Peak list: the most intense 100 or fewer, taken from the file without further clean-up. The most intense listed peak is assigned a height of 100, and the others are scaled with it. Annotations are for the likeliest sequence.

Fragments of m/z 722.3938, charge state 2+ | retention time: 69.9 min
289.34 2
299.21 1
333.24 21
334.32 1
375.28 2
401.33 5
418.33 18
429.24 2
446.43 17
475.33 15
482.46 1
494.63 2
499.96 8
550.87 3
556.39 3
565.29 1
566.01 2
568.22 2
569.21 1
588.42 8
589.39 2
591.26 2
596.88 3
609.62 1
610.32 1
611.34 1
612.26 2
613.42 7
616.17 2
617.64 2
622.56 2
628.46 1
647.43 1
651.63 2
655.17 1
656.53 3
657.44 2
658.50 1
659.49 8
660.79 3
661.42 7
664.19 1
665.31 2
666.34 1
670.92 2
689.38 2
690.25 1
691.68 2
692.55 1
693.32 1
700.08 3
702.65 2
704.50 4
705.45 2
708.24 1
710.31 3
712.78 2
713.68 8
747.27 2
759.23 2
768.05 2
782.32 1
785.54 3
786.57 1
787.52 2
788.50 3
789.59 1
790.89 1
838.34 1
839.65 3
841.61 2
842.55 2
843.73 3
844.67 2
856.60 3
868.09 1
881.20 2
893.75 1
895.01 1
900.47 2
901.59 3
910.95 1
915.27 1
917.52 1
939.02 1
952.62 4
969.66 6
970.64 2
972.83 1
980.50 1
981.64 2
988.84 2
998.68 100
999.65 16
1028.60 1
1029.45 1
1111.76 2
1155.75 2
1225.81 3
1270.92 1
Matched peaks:
475.33,y3 +WNR
588.42,y4 +I
659.49,y5 +A
788.50,y6 +E
901.59,y7 +I
998.68,y8 +P
499.96,y8²⁺
1111.76,y9 +L
556.39,y9²⁺
1225.81,y10 +N
613.42,y10²⁺
333.24,b3 +FAN
446.43,b4 +L
656.53,b6 +PI
785.54,b7 +E
856.60,b8 +A
969.66,b9 +I
1155.75,b10 +W
839.65,b8-NH3
952.62,b9-NH3
418.33,a4
713.68,precursor-H2O²⁺
589.39,y4+i
786.57,b7+i
789.59,y6+i
970.64,b9+i
999.65,y8+i
Rank 1: FANLPIEAIWNR (confidence 0.99)
Modifications: none
Formula: C68H102N18O17
Precursor mass error: +4.2 ppm
Share of listed intensity explained: 67%
Bonds covered: 9 of 11
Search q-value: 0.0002
Precursor neutral mass: 1442.773 Da

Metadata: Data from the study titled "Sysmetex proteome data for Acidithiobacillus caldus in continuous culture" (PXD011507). Sample: Acidithiobacillus caldus. Sample details: strain: DSM 8584; genome: GCF_000175575.2; setting: axenic continuous culture, 38 °C; medium: Mackintosh basal salt medium with 5 mM potassium tetrathionate, pH 2.0. Protein digestion was performed with trypsin. These are CID spectra acquired on LTQ Orbitrap Elite. Fragment tolerance: 0.5 m/z.